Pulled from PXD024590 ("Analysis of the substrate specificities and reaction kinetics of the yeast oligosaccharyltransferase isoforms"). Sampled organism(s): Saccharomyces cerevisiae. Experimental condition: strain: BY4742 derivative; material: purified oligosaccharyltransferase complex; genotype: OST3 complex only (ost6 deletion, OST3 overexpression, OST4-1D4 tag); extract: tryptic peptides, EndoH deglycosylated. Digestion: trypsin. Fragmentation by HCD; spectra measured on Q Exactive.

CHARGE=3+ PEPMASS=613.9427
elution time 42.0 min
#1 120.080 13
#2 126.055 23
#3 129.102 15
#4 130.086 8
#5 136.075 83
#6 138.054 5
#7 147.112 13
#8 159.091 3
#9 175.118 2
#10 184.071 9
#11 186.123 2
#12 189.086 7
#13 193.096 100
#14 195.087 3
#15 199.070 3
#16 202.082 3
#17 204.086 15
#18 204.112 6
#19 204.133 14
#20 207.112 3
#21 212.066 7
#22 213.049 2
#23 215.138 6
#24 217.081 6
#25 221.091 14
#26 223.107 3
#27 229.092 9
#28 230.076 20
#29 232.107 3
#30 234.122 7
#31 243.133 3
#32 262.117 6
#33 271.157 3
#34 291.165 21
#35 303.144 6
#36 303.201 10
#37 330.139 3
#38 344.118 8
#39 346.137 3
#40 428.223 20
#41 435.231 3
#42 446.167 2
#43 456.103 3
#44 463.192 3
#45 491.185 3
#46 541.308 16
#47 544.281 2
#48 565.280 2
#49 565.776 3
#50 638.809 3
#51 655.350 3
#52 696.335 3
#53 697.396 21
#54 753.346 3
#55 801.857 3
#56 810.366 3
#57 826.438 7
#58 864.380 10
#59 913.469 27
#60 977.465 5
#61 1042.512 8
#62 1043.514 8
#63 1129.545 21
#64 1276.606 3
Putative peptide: GYNDNFSESEGVLHGSK
Confidence: 0.98
Molecular formula: C78H114N22O30; Monoisotopic mass: 1838.8071 Da; Error: -0.5 ppm; Bonds covered: 12 of 16; Protein match: Guanine-nucleotide exchange factor YEL1 (YEL1, P34225); Protein positions: 20-36; Species: Saccharomyces cerevisiae
Fragment matches:
#1 120.080 13 <imm(F)>
#2 126.055 23 <unassigned>
#3 129.102 15 <y1-18>
#4 130.086 8 <y1-17>
#5 136.075 83 <imm(Y)>
#6 138.054 5 <unassigned>
#7 147.112 13 <y1>
#8 159.091 3 <unassigned>
#9 175.118 2 <unassigned>
#10 184.071 9 <unassigned>
#11 186.123 2 <unassigned>
#12 189.086 7 <int SE-28>
#13 193.096 100 <a2>
#14 195.087 3 <int HG>
#15 199.070 3 <int SE-18>
#16 202.082 3 <int ND-28>
#17 204.086 15 <unassigned>
#18 204.112 6 <unassigned>
#19 204.133 14 <unassigned>
#20 207.112 3 <unassigned>
#21 212.066 7 <unassigned>
#22 213.049 2 <unassigned>
#23 215.138 6 <unassigned>
#24 217.081 6 <int SE>
#25 221.091 14 <b2>
#26 223.107 3 <unassigned>
#27 229.092 9 <unassigned>
#28 230.076 20 <int ND>
#29 232.107 3 <unassigned>
#30 234.122 7 <int NF-28>
#31 243.133 3 <unassigned>
#32 262.117 6 <int NF>
#33 271.157 3 <y5^2>
#34 291.165 21 <y3>
#35 303.144 6 <unassigned>
#36 303.201 10 <unassigned>
#37 330.139 3 <unassigned>
#38 344.118 8 <int NDN>
#39 346.137 3 <unassigned>
#40 428.223 20 <y4>
#41 435.231 3 <unassigned>
#42 446.167 2 <unassigned>
#43 456.103 3 <unassigned>
#44 463.192 3 <unassigned>
#45 491.185 3 <int NDNF>
#46 541.308 16 <y5>
#47 544.281 2 <unassigned>
#48 565.280 2 <y11^2>
#49 565.776 3 <y11^2 isotope>
#50 638.809 3 <y12^2>
#51 655.350 3 <unassigned>
#52 696.335 3 <unassigned>
#53 697.396 21 <y7>
#54 753.346 3 <y14^2>
#55 801.857 3 <y15-17^2>
#56 810.366 3 <y15^2>
#57 826.438 7 <y8>
#58 864.380 10 <unassigned>
#59 913.469 27 <y9>
#60 977.465 5 <unassigned>
#61 1042.512 8 <y10>
#62 1043.514 8 <y10 isotope>
#63 1129.545 21 <y11>
#64 1276.606 3 <y12>